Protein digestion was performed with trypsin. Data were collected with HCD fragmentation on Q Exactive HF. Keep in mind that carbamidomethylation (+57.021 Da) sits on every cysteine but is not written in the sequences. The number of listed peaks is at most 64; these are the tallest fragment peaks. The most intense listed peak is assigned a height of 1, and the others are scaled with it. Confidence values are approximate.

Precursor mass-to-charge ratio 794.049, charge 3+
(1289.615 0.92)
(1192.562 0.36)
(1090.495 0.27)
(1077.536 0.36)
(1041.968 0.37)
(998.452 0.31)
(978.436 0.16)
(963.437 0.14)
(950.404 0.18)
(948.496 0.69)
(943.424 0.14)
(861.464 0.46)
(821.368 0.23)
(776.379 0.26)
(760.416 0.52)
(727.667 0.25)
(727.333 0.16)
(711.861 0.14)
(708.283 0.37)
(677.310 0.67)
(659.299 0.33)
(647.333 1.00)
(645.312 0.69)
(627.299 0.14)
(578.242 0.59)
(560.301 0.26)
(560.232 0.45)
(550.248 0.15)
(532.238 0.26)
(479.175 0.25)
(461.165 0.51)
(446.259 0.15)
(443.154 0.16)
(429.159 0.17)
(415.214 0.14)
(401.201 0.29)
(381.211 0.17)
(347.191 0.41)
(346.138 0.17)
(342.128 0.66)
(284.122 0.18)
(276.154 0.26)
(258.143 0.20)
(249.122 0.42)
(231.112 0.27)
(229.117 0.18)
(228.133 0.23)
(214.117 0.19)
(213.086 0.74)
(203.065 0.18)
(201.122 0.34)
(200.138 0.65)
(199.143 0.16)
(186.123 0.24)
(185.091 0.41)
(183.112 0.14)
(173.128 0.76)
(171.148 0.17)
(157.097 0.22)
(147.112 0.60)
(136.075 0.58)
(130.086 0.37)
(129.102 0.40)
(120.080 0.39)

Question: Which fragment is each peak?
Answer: y1 +K (147.112), y2 +E (276.154), y3 +A (347.191), y4 +V (446.259), y5 +N (560.301), y6 +S (647.333), y7 +L (760.416), y8 +T (861.464), y9 +S (948.496), y10 +E (1077.536), y11 +D (1192.562), y12 +P (1289.615), y12++ (645.312), b4 (479.175), b5 +V (578.242), b6 +V (677.310), b7 +V (776.379), b9 +SD (978.436), y1-H2O (129.102), y1-NH3 (130.086), y2-H2O (258.143), b3-H2O (346.138), b4-H2O (461.165), b5-H2O (560.232), b6-H2O (659.299), a2 (249.122), a5 (550.248), int(VV-CO) (171.148), int(LS-CO) (173.128), int(LS-H2O) (183.112), int(PD-CO) (185.091), int(NV-CO) (186.123), int(VV) (199.143), int(LS) (201.122), int(SD) (203.065), int(PD) (213.086), int(NV) (214.117), int(DL) (229.117), int(PDE) (342.128), int(SDVV) (401.201), int(VSDL) (415.214), int(PDES) (429.159), immonium F (120.080)

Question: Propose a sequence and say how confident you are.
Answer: EFSDVVVSDLPDESTLSNVAEK
Conf.: 99%

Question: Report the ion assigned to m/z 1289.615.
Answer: Identity of m/z 1289.615: y12 - the last 12 residues (PDESTLSNVAEK), charge 1+.

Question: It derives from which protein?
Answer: Uncharacterized protein At2g41950/T6D20.6 (At2g41950/T6D20.6, Q84WX6, Arabidopsis thaliana), residues 221 to 242 (other genes whose proteins hold it: 1).

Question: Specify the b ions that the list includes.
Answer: b4, b5, b6, b7 and b9.

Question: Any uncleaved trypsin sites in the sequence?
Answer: No missed cleavages.